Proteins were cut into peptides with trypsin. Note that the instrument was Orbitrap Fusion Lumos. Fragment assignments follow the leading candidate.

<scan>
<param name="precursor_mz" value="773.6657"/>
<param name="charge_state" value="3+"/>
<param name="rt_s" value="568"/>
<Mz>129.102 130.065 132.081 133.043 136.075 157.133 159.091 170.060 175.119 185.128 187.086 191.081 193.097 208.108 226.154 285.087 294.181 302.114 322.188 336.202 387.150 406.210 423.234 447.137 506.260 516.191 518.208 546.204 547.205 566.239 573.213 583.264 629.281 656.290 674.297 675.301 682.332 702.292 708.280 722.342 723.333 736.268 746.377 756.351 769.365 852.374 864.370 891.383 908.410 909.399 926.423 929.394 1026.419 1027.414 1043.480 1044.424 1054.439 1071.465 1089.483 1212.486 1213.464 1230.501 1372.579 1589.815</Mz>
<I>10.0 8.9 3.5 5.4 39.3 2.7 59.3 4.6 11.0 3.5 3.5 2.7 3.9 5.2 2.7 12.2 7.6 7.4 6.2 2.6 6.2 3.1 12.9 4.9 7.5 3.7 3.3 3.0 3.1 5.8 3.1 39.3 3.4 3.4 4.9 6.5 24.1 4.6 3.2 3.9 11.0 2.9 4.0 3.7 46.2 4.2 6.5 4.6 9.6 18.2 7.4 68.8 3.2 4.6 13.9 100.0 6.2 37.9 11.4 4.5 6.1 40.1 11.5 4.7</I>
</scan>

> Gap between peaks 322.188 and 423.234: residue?
The gap equals 101.046 and corresponds to threonine (T), which has a residue mass of 101.048.

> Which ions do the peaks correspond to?
175.12 y1
322.19 y2
423.23 y3
583.26 y4
682.33 y5
769.37 y6
929.39 y7
1044.42 y8
1230.50 y9
926.42 b9
1089.48 b10
406.21 y3-NH3
566.24 y4-NH3
1026.42 y8-H2O
1212.49 y9-H2O
1213.46 y9-NH3
208.11 b2-H2O
336.20 b3-H2O
722.34 b7-H2O
723.33 b7-NH3
852.37 b8-NH3
908.41 b9-H2O
909.40 b9-NH3
1071.47 b10-H2O
629.28 b11-H2O++
1372.58 b12-H2O
226.15 PK internal
302.11 WD internal
387.15 PSSD internal
516.19 PSSDE internal
573.21 PSSDEG internal
133.04 immonium C(cam)
136.08 immonium Y
159.09 immonium W

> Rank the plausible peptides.
1. QPKPSSDEGYWDC(cam)SVC(cam)TFR [0.99]

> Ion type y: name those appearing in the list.
y1, y2, y3, y4, y5, y6, y7, y8 and y9.

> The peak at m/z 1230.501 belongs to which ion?
Ion: y9. m/z: 1230.501. Corresponds to the last 9 residues (WDCSVCTFR), charge 1+.

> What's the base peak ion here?
The ion y8 gives the peak at m/z 1044.424; it corresponds to the last 8 residues (DCSVCTFR), charge 1+.

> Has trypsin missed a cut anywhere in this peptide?
Zero missed sites.